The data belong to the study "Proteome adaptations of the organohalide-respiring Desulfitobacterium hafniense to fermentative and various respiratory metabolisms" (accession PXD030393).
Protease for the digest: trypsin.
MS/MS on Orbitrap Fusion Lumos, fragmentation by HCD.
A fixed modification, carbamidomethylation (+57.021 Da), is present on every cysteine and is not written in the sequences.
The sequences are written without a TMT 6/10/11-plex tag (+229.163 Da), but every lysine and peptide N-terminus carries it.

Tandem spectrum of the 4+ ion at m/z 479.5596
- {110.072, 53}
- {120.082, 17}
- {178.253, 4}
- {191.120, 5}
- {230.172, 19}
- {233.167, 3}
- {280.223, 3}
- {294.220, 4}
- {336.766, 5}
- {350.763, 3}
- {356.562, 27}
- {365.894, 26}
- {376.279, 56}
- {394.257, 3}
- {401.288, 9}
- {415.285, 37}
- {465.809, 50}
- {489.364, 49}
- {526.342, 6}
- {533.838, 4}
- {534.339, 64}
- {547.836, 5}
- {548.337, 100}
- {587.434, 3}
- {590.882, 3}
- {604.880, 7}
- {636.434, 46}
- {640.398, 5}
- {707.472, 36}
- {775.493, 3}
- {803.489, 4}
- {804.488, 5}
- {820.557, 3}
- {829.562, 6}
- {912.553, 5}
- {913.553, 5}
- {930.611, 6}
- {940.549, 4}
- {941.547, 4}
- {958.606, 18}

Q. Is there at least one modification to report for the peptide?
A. No reportable modification.

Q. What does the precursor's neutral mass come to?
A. Taking the proton mass 1.00728 off the m/z and then multiplying by 4 gives 1914.209 Da.

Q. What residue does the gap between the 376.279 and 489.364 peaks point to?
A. The gap is 113.085, which matches leucine or isoleucine (L/I), residue mass 113.084.

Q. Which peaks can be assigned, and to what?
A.
| m/z | ion |
|---|---|
| 376.279 | y1 |
| 489.364 | y2 |
| 636.434 | y3 |
| 707.472 | y4 |
| 820.557 | y5 |
| 587.434 | b1 |
| 294.220 | b1^2 |
| 350.763 | b2^2 |
| 829.562 | b3 |
| 415.285 | b3^2 |
| 958.606 | b4 |
| 548.337 | b5^2 |
| 365.894 | b5^3 |
| 604.880 | b6^2 |
| 640.398 | b7^2 |
| 930.611 | a4 |
| 110.072 | H immonium |
| 120.082 | F immonium |
| 230.172 | tag ion |

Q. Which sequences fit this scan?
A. KIEEHLAFLK - very high, 99%

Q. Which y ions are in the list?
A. y1, y2, y3, y4 and y5.